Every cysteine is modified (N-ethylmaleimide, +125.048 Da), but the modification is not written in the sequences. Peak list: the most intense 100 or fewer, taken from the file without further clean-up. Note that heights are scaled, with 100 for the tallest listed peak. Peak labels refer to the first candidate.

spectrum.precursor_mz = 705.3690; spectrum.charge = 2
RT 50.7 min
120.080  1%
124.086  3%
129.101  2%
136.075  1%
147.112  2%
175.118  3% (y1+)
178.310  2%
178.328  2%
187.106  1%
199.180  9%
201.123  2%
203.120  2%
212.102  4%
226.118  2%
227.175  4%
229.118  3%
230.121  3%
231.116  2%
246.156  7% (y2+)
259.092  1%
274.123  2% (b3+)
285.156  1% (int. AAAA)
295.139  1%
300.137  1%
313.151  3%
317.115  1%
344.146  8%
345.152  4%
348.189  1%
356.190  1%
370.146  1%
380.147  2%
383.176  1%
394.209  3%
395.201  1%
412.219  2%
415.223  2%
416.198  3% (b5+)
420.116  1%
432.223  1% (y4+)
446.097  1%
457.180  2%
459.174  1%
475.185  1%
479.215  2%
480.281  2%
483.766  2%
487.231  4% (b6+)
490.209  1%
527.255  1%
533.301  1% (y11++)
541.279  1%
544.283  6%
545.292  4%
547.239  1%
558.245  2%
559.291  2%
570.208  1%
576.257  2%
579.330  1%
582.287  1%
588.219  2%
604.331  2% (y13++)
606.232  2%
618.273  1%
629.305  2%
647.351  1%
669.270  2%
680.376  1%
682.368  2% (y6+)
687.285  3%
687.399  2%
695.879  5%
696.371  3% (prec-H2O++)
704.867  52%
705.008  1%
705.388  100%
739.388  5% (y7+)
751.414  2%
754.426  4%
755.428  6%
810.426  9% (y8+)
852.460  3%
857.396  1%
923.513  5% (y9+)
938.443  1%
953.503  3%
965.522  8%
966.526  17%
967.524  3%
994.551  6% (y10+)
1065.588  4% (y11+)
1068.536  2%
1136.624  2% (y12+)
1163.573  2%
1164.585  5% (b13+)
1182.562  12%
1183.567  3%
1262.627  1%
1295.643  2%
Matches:
  MAAAAAIAGHLADAR (99%)
Formula: C59H100N20O18S; Cleavages seen: 11 of 14; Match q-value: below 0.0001; Precursor neutral mass: 1408.723 Da; Termini: one end was not made by the enzyme; Order taken from the database: M1-A2, H10-L11, A12-D13

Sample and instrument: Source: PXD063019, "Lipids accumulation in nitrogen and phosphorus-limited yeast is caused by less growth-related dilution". Species in the dataset: Yarrowia lipolytica and Rhodotorula toruloides. The sample: strain: IFO0880; material: cells; method: label-free data-dependent acquisition, Orbitrap Fusion Lumos. Protein cleavage by trypsin. The method of fragmentation was HCD.